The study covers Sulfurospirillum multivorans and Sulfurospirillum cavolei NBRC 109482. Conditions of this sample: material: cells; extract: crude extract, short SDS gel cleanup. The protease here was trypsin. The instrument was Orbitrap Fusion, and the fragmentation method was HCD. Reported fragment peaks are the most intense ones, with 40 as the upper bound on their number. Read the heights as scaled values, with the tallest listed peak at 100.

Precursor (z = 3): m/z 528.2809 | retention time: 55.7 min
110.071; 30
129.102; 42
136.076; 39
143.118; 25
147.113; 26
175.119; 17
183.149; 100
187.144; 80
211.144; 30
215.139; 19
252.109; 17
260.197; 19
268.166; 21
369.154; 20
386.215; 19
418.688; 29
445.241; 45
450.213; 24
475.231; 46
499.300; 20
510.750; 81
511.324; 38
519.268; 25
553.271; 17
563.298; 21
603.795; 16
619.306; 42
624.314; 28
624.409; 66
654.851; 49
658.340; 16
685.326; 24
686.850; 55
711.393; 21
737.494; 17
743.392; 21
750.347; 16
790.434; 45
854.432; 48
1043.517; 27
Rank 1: PLGPLHNPGHLAGM[Oxidation]R - high, 99%
Mods: oxidation on M14
Theoretical neutral mass: 1581.8198 Da
Error: +0.7 ppm
Explained intensity: 41%
Bonds covered: 8 of 14
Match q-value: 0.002
Source protein: Acetate kinase (ackA, A0AA86ALM5)
Precursor neutral mass: 1581.821 Da
Peptide ends: one end was not made by the enzyme
Marked peaks: Imm-H 110.071 | y1 175.119 | a2 183.149 | b2 211.144 | b3 268.166 | y4-CH4SO 386.215 | y4 450.213 | y5-CH4SO 499.300 | y10++ 553.271 | y5 563.298 | y13-CH4SO++ 654.851 | y12++ 658.340 | y13++ 686.850 | b7-H2O 711.393 | y14++ 743.392 | y8-CH4SO 790.434 | y8 854.432